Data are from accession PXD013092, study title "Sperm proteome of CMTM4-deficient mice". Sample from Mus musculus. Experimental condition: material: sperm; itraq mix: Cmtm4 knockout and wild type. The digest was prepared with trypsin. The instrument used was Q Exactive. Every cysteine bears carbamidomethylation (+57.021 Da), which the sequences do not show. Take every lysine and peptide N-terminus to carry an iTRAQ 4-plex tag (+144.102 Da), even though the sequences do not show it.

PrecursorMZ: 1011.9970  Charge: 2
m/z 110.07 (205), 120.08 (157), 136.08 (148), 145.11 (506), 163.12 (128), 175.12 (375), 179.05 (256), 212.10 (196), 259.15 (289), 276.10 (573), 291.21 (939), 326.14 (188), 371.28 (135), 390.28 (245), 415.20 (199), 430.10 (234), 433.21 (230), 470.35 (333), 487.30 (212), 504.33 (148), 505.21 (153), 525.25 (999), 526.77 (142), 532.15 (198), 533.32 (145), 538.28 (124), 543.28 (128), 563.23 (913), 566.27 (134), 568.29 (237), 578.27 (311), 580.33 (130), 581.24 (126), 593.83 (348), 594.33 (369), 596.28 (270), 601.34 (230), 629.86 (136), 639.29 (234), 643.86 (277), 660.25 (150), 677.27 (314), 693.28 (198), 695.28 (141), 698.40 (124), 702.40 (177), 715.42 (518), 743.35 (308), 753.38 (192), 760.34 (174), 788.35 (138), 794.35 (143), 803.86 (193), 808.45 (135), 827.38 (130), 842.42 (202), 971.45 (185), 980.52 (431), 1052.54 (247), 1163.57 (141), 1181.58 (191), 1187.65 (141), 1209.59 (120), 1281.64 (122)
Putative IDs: no peptide assigned